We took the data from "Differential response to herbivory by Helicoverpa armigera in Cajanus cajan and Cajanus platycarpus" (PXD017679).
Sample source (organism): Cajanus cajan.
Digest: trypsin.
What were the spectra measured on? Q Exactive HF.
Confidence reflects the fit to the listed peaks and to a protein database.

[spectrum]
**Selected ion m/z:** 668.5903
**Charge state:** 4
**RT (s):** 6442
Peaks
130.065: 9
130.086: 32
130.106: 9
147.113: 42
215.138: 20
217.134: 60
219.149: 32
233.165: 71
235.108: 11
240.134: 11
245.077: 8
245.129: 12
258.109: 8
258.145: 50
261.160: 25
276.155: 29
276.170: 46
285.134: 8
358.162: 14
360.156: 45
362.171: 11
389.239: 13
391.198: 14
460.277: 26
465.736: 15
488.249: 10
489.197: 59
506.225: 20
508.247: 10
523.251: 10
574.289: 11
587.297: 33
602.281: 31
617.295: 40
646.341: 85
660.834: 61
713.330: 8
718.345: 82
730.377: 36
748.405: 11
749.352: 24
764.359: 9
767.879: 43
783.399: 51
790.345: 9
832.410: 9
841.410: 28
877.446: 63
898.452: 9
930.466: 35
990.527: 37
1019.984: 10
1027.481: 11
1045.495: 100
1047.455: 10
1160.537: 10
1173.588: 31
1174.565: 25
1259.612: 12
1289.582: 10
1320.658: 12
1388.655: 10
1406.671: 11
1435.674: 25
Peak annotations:
* 147.11 = y1
* 276.16 = y2
* 389.24 = y3
* 460.28 = y4
* 646.34 = y6
* 783.40 = y7
* 930.47 = y8
* 465.74 = y8 2+
* 1045.50 = y9
* 523.25 = y9 2+
* 1173.59 = y10
* 587.30 = y10 2+
* 1320.66 = y11
* 660.83 = y11 2+
* 1435.67 = y12
* 718.35 = y12 2+
* 767.88 = y13 2+
* 841.41 = y14 2+
* 1019.98 = y17 2+
* 261.16 = b2
* 748.41 = b6
* 877.45 = b7
* 990.53 = b8
* 130.09 = y1-NH3
* 258.15 = y2-H2O
* 1027.48 = y9-H2O
* 832.41 = y14-H2O 2+
* 233.17 = a2
* 217.13 = int PF-CO
* 245.08 = int DE
* 245.13 = int PF
* 258.11 = int GEA
* 276.17 = int FK
* 285.13 = int FH
* 358.16 = int DEL
* 360.16 = int PFD
* 362.17 = int FVD
* 391.20 = int DFK
* 488.25 = int KPFD
* 489.20 = int PFDE
* 506.23 = int DFKD
* 602.28 = int PFDEL
* 749.35 = int PFDELF
Peptide call: LFKPFDELFVDFKDFHGEALEK
ID confidence: 99%
Mods: none
Mass error: -1.8 ppm
Intensity explained: 82%
Source protein: Protein disulfide-isomerase (KK1_003181, A0A151SQ13)
Protein positions: 231-252
Neutral mass: 2670.332 Da
Residues the ladder does not order: L1-F2, K3-F5, G17-E18